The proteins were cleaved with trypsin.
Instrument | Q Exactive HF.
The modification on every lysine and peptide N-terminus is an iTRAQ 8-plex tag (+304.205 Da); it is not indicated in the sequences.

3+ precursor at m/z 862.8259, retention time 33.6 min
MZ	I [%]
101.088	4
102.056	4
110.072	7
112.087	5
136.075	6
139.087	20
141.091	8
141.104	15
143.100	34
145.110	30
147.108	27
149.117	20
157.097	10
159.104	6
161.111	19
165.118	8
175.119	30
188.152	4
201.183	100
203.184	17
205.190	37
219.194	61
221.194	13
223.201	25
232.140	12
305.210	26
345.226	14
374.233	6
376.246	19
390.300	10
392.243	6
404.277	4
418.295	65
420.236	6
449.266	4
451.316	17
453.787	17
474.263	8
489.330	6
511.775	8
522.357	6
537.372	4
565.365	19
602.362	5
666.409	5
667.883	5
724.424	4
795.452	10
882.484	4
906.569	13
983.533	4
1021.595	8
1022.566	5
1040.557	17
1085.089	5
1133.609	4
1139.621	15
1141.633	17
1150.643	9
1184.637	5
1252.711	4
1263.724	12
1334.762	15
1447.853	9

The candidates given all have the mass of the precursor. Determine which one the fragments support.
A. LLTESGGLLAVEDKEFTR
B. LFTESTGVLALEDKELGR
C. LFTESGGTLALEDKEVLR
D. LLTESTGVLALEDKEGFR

Best fit: B
Ion types: b and y; matched: 3 for A, 23 for B, 7 for C and 4 for D.

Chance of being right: 0.99
Fragment assignments:
102.056 E immonium
112.087 R-17 immonium
175.119 y1
232.140 y2
345.226 y3
390.300 a1
418.295 b1
453.787 y5(2+)
474.263 y4
537.372 a2
565.365 b2
666.409 b3
667.883 y9(2+)
724.424 y10(2+)
795.452 b4
882.484 b5
906.569 y5
983.533 b6
1021.595 y6
1040.557 b7
1085.089 y17(2+)
1133.609 y7-17
1139.621 b8
1150.643 y7
1252.711 b9
1263.724 y8
1334.762 y9
1447.853 y10